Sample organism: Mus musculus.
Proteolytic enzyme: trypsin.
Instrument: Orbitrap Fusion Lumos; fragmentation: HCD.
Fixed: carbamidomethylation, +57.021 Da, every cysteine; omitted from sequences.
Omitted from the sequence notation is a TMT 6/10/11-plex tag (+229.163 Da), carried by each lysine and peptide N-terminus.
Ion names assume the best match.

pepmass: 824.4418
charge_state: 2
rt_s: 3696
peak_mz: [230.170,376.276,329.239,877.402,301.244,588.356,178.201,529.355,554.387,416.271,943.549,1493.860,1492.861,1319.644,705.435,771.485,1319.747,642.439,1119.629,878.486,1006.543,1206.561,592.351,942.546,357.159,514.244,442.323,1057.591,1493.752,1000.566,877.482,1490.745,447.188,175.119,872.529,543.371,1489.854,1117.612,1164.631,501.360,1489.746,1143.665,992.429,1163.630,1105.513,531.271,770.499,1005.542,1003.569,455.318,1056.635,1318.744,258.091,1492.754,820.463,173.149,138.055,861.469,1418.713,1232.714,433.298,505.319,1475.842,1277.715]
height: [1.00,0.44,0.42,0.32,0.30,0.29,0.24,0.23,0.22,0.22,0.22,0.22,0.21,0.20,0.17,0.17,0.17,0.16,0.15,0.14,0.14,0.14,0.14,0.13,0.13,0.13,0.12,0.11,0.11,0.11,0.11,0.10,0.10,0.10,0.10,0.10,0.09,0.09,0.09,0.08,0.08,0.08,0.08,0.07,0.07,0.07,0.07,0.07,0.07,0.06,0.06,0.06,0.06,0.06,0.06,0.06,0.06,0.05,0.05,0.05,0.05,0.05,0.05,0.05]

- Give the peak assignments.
  175.119 y1 +R, 531.271 y4 +PCV, 877.402 y7 +TMN, 992.429 y8 +D, 1105.513 y9 +L, 1206.561 y10 +T, 1319.644 y11 +L, 329.239 b1 +V, 442.323 b2 +L, 543.371 b3 +T, 771.485 b5 +LD, 872.529 b6 +T, 1003.569 b7 +M, 1117.612 b8 +N, 514.244 y4-NH3, 301.244 a1, 357.159 int. PCV, 230.170 whole tag

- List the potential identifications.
  VLTLDTMNPCVR
Confidence in the match: confident
Likely interfering peptide: VSLLQGDLSEK, charge 2, m/z 823.99; its peaks: 376.276 y1, 416.271 b2, 505.319 y2, 529.355 b3, 592.351 y3, 642.439 b4, 705.435 y4, 770.499 b5, 820.463 y5, 877.482 y6, 942.546 b7, 1005.542 y7, 1318.744 y10